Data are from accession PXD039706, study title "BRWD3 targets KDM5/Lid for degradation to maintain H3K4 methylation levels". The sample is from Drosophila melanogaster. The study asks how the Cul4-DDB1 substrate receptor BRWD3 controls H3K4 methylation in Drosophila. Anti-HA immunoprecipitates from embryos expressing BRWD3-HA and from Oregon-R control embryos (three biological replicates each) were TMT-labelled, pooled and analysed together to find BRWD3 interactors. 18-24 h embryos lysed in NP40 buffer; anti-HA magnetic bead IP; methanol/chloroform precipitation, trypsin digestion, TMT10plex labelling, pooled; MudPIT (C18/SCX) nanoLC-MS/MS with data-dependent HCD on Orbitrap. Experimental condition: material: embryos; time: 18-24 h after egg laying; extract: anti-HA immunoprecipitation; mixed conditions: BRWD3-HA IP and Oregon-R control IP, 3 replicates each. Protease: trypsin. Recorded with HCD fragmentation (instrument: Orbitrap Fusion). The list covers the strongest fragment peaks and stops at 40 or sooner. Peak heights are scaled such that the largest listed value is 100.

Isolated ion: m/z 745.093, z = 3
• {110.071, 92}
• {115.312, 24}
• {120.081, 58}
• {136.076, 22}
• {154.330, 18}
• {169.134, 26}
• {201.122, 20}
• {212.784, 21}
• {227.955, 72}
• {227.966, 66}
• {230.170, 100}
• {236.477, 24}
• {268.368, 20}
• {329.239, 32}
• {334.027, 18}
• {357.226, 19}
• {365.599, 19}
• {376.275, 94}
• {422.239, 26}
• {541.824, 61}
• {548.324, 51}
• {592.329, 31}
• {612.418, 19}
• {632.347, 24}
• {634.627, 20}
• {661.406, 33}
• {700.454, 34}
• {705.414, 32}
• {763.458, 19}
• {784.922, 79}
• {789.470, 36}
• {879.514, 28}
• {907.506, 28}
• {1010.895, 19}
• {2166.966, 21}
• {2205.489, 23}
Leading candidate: [+229.1629]-VIFSSGSPFPPVQIGDK[+229.1629]
Chance of being right: 99%
Cleavages seen: 8 of 16 | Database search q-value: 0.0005 | Organism: Drosophila melanogaster | Residues whose order the peaks leave open: I2-S5, G6-S7, P8-F9, P10-V12, G15-D16
Ions assigned: 120.08 = imm. F | 230.17 = intact tag | 329.24 = b1 | 376.28 = y1 | 422.24 = internal-PPVQ | 541.82 = y8++ | 548.32 = y3 | 661.41 = y4 | 763.46 = b5 | 789.47 = y5 | 879.51 = a7 | 907.51 = b7